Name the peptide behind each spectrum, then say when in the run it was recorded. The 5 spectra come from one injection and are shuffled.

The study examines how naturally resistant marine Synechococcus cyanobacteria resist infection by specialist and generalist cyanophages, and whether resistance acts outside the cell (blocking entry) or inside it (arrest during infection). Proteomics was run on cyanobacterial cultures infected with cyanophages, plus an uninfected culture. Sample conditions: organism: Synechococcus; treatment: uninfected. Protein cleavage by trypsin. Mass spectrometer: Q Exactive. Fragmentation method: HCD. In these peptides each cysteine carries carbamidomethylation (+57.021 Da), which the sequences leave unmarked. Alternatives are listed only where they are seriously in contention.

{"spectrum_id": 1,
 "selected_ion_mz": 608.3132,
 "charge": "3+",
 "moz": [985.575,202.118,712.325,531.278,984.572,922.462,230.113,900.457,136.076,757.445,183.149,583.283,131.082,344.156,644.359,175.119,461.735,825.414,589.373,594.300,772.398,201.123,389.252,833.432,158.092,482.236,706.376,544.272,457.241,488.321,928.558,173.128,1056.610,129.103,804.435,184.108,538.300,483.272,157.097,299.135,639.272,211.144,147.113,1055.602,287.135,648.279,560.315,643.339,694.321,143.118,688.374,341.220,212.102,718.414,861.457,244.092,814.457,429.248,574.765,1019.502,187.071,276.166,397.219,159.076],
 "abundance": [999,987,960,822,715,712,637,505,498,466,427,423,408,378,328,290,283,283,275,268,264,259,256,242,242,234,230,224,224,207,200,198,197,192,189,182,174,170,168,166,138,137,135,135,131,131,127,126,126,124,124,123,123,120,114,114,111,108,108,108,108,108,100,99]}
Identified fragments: 175.119 = y1 | 276.166 = y2 | 389.252 = y3 | 488.321 = y4 | 589.373 = y5 | 718.414 = y6 | 833.432 = y7 | 1019.502 = y9 | 230.113 = b3 | 594.300 = b7 | 804.435 = b9 | 861.457 = b10 | 158.092 = y1-NH3 | 212.102 = b3-H2O | 202.118 = a3
Best candidate: TAGVHGAPLGEDETVLTR 98%
Further peaks fit a co-eluting peptide: TVSHLAYQPIETGSYR (3+, m/z 607.98): 201.123 = b2 | 482.236 = y4 | 538.300 = b5 | 583.283 = y5 | 712.325 = y6 | 772.398 = b7 | 825.414 = y7 | 900.457 = b8 | 922.462 = y8
RT: 114.4 min

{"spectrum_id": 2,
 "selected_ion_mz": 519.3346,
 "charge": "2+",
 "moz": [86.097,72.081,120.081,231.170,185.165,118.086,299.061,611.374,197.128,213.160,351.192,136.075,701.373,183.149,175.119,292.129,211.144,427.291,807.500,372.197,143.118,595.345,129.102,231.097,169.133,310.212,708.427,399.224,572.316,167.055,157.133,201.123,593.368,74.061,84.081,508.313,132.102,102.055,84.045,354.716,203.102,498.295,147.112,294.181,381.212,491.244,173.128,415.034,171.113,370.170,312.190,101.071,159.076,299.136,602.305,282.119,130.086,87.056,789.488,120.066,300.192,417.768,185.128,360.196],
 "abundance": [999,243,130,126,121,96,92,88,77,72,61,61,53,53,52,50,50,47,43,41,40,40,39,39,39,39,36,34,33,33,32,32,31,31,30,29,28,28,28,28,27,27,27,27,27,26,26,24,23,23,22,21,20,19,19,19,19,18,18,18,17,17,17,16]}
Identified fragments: 118.086 = y1 | 231.170 = y2 | 427.291 = y4 | 213.160 = b2 | 300.192 = b3 | 498.295 = b5 | 611.374 = b6 | 708.427 = b7 | 807.500 = b8 | 593.368 = b6-H2O | 789.488 = b8-H2O | 185.165 = a2 | 169.133 = int PV-CO | 173.128 = int IS-CO | 183.149 = int LP-CO | 197.128 = int PV | 201.123 = int IS | 211.144 = int LP | 294.181 = int PTL-H2O | 310.212 = int LPV | 312.190 = int PTL | 399.224 = int ISPT | 508.313 = int PTLPV | 72.081 = immonium V | 74.061 = immonium T | 86.097 = immonium L/I
Best candidate: VISPTLPVIV 99%
RT: 194.4 min

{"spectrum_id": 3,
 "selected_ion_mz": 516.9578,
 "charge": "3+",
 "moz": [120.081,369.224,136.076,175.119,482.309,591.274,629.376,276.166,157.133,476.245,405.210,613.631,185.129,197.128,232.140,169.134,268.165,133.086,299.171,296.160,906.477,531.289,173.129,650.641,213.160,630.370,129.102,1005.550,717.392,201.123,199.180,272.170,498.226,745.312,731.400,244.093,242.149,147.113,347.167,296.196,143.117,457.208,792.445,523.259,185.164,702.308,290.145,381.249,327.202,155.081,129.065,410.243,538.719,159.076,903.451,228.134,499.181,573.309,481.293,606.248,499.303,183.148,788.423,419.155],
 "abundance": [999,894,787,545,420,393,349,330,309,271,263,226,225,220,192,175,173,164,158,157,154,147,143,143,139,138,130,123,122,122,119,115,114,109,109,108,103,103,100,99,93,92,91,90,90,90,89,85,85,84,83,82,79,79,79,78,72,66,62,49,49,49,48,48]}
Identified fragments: 175.119 = y1 | 272.170 = y2 | 369.224 = y3 | 482.309 = y4 | 629.376 = y5 | 792.445 = y6 | 906.477 = y7 | 1005.550 = y8 | 185.129 = b2 | 903.451 = b8-NH3 | 157.133 = a2 | 169.134 = int PV-CO | 197.128 = int PV | 296.196 = int PVV | 410.243 = int PVVN | 120.081 = immonium F | 136.076 = immonium Y
Best candidate: ALYPVVNYFIPPR 99%
RT: 207.9 min

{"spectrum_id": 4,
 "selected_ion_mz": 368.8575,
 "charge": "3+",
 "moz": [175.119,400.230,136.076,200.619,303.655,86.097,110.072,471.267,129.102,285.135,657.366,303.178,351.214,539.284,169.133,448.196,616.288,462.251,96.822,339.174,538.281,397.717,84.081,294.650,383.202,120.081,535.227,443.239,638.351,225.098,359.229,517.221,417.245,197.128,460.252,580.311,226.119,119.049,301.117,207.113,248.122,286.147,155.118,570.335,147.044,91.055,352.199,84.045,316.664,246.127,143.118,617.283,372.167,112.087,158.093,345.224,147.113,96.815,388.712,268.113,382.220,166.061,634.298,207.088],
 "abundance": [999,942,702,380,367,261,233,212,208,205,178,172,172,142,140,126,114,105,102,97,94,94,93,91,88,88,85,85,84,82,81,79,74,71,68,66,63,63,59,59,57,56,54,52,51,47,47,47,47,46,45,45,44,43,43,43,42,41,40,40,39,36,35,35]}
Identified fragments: 175.119 = y1 | 303.178 = y2 | 400.230 = y3 | 200.619 = y3++ | 471.267 = y4 | 570.335 = y5 | 657.366 = y6 | 397.717 = y7++ | 448.196 = b3 | 535.227 = b4 | 634.298 = b5 | 158.093 = y1-NH3 | 286.147 = y2-NH3 | 382.220 = y3-H2O | 383.202 = y3-NH3 | 388.712 = y7-H2O++ | 517.221 = b4-H2O | 616.288 = b5-H2O | 207.088 = int HS-H2O | 225.098 = int HS | 226.119 = int PQ | 285.135 = int FH | 372.167 = int FHS | 84.045 = immonium Q-NH3 | 110.072 = immonium H | 112.087 = immonium R-NH3 | 120.081 = immonium F | 136.076 = immonium Y
Best candidate: YFHSVAPQR 99%
RT: 58.8 min

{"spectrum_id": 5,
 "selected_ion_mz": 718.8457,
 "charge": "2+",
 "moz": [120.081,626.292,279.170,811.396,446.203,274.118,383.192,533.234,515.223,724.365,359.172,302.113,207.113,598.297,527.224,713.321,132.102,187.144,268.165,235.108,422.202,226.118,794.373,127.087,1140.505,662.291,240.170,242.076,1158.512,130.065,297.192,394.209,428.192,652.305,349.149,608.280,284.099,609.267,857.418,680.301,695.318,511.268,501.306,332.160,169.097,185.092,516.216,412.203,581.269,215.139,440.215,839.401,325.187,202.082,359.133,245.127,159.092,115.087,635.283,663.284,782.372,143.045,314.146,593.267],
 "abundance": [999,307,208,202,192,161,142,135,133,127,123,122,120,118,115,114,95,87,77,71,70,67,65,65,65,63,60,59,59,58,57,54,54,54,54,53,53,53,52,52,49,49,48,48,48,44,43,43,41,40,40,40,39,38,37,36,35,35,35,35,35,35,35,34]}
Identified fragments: 132.102 = y1 | 279.170 = y2 | 724.365 = y6 | 811.396 = y7 | 302.113 = b2 | 359.133 = b3 | 527.224 = b5 | 626.292 = b6 | 713.321 = b7 | 1158.512 = b11 | 794.373 = y7-NH3 | 284.099 = b2-H2O | 608.280 = b6-H2O | 695.318 = b7-H2O | 1140.505 = b11-H2O | 274.118 = a2 | 598.297 = a6 | 169.097 = int PA | 185.092 = int SP | 202.082 = int NS | 207.113 = int SF-CO | 226.118 = int GPA | 235.108 = int SF | 245.127 = int PF | 268.165 = int PAV | 325.187 = int GPAV | 332.160 = int SPF | 349.149 = int FNS | 359.172 = int PFN | 446.203 = int SPFN | 593.267 = int PFNSF | 120.081 = immonium F | 159.092 = immonium W
Best candidate: DWGPAVSPFNSFL 99%
RT: 227.8 min